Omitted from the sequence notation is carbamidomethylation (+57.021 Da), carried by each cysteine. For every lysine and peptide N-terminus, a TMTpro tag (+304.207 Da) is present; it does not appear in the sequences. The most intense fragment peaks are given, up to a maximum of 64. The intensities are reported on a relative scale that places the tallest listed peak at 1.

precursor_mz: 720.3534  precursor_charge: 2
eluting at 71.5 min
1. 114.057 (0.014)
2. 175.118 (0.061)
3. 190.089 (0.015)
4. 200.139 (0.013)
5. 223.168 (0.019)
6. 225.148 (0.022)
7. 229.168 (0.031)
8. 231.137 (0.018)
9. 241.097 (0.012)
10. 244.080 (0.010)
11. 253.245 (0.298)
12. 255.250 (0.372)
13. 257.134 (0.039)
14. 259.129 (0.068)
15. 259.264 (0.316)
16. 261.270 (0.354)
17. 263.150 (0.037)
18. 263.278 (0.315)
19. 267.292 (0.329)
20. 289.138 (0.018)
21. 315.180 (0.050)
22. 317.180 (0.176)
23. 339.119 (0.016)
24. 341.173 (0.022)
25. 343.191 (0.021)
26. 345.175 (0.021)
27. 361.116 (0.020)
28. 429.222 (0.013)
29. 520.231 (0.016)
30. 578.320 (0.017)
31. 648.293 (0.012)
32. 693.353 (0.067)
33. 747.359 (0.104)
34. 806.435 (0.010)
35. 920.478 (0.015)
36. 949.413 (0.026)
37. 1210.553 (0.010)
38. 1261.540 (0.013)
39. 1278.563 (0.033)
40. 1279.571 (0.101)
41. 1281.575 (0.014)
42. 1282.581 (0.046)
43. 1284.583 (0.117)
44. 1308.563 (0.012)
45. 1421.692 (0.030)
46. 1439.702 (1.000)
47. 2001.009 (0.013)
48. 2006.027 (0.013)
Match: WSDINQCGR, probability 0.80
Neutral mass: 1438.692 Da
Peaks accounted for:
* 175.118 = y1
* 520.231 = y4
* 747.359 = y6
* 949.413 = y8
* 578.320 = b2
* 693.353 = b3
* 806.435 = b4
* 920.478 = b5
* 1439.702 = precursor

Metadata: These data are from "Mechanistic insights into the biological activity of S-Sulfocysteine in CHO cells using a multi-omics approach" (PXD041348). The sample was obtained from Cricetulus griseus. Recorded for this sample: run type: fraction series; strain: CHO-K1 GS; material: cells; extract: tryptic peptides, high pH reversed-phase fraction; fraction: fraction 3. Proteins were subjected to digestion with trypsin. The experiment used timsTOF Pro as its mass spectrometer.